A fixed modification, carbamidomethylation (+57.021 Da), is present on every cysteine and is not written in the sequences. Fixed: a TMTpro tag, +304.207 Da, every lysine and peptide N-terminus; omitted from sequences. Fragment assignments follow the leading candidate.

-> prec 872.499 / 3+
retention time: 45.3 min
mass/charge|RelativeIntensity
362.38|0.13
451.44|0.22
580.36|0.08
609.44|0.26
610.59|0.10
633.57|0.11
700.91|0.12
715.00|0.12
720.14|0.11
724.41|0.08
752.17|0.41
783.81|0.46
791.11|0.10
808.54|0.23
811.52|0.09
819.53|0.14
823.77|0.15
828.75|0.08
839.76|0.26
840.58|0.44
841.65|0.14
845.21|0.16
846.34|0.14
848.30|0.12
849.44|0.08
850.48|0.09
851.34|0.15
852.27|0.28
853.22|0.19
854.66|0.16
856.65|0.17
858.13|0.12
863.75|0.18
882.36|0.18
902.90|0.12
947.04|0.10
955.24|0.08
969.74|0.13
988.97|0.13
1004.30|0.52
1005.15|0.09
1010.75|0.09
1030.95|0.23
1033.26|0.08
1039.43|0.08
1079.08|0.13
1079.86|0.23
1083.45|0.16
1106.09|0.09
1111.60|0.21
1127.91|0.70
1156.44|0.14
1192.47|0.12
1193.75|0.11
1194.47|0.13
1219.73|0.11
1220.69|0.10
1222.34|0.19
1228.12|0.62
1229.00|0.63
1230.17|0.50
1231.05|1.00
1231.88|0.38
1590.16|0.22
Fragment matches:
451.44 y1
609.44 y3
902.90 y15(2+)
1030.95 y18(2+)
1079.08 y19(2+)
1127.91 y20(2+)
752.17 y20(3+)
811.52 b6
1192.47 b11
1004.30 b18(2+)
1083.45 b20(2+)
724.41 y4 or b5
882.36 b7 or b16(2+)
610.59 y3 13C
Peptide candidates:
  GPPPASAPVGGTVTLREDSAK [confident, 99%]
Modifications: only the fixed ones
Chemical formula: C102[13C]14H193N27[15N]4O36
Calculated monoisotopic mass: 2614.4576 Da
Bond coverage: 7 of 20
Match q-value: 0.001
Protein: Protein WWC3 (WWC3, Q9ULE0)
Residues: 657-677
Organism: Homo sapiens
Precursor neutral mass: 2614.475 Da

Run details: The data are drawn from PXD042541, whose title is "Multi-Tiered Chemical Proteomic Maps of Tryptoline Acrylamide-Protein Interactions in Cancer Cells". The sample derives from Homo sapiens. Sample details: strain: Ramos; material: cells. Proteins were digested with trypsin. Fragmentation technique: CID. Fragments were measured at unit resolution, so match them within 0.5 m/z.